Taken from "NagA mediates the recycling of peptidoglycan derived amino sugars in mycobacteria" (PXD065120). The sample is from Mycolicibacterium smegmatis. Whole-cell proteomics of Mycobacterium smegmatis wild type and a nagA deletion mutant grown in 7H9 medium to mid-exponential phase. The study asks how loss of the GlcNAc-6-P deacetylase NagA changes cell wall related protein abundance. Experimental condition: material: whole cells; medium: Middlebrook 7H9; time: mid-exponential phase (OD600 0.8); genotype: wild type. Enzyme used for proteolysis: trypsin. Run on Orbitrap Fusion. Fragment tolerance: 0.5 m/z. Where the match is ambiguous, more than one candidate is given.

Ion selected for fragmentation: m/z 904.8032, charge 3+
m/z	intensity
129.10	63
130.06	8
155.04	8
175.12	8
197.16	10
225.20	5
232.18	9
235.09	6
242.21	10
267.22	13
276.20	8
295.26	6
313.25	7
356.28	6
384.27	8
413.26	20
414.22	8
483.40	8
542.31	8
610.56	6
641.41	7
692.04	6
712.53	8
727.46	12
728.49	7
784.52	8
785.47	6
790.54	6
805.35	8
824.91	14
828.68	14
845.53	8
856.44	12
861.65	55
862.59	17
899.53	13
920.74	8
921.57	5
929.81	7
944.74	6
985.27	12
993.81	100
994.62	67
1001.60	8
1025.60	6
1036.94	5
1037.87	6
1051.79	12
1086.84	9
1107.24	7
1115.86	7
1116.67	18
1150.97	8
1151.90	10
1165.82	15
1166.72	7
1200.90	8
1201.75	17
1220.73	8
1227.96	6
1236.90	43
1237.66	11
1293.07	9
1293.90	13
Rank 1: KLAAVEDPAEREALHEQLAVEHEK
Assignment confidence: 0.99
Formula: C117H190N34O40 | Theoretical neutral mass: 2711.3879 Da | Bonds covered: 13 of 23 | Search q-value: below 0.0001 | Protein match: Propionyl-CoA carboxylase beta chain (MSMEG_4329, A0R0B6) | Organism: Mycolicibacterium smegmatis | Residues whose order the peaks leave open: E6-D7, P8-L14, H15-Q17, E23-K24
Explained peaks: 276.20 y2+, 413.26 y3+, 542.31 y4+, 641.41 y5+, 712.53 y6+, 610.56 y10++, 993.81 y17++, 1115.86 y19++, 1200.90 y21++, 1293.07 y23++, 242.21 b2+, 313.25 b3+, 384.27 b4+, 483.40 b5+, 727.46 b7+, 944.74 b17++, 1036.94 b19++, 1150.97 b21++, 129.10 y1-H2O+, 1201.75 y10-H2O+, 225.20 b2-NH3+, 295.26 b3-H2O+, 856.44 b23+++ or y23-H2O+++, 728.49 b7+ isotope